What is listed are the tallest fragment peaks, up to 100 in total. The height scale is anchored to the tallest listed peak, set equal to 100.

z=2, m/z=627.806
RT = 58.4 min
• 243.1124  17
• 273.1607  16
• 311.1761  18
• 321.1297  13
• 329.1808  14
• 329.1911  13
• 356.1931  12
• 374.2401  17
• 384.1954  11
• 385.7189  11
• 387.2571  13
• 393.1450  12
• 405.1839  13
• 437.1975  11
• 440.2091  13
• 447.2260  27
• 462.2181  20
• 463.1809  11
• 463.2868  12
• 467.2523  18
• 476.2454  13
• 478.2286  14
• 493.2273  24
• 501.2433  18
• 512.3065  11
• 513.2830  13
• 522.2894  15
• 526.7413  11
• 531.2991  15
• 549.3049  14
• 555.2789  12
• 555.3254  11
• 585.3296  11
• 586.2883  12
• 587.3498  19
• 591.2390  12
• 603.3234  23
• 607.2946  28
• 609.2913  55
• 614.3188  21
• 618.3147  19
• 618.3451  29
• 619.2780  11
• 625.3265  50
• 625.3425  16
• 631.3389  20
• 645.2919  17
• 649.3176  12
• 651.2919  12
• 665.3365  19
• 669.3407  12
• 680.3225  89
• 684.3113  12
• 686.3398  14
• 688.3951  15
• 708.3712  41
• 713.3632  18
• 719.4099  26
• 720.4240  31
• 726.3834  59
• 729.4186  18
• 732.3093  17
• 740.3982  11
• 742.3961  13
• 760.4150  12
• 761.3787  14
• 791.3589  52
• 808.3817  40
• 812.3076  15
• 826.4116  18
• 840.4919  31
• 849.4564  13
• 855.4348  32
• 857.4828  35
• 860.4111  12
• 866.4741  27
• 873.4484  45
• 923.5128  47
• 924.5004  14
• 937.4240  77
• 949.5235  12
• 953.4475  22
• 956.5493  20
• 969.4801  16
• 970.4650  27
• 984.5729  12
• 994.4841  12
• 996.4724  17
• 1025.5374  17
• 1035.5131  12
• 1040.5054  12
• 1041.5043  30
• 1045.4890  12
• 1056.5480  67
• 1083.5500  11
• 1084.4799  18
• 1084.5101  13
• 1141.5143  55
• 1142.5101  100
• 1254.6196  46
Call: LGFEQAFDEAK
Assignment confidence: almost certain, 99%
Next best: none found
Mods: none | Elemental formula: C57H83N13O19 | Theoretical neutral mass: 1253.5928 Da | Share of listed intensity explained: 19% | Protein: Rho guanine nucleotide exchange factor 17 (ARHGEF17, Q96PE2) | Precursor neutral mass: 1253.597 Da | Residues whose order the peaks leave open: G2-F3, D8-K11
Annotated peaks:
462.2181 y4
609.2913 y5 +F
680.3225 y6 +A
808.3817 y7 +Q
937.4240 y8 +E
1141.5143 y10 +GF
447.2260 b4
329.1808 y3-18
791.3589 y7-17

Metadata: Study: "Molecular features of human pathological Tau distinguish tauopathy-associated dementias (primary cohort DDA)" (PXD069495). The specimen is from Homo sapiens. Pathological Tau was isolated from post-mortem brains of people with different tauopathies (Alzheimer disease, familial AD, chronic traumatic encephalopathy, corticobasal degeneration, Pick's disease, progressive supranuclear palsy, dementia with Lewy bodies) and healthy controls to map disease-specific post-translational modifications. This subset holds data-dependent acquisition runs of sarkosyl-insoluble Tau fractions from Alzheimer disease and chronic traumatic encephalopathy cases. Experimental condition: material: cerebral cortex; clinical group: Alzheimer disease; extract: sarkosyl-insoluble fraction. Digestion enzyme: trypsin. Tandem mass spectra were obtained on timsTOF Pro.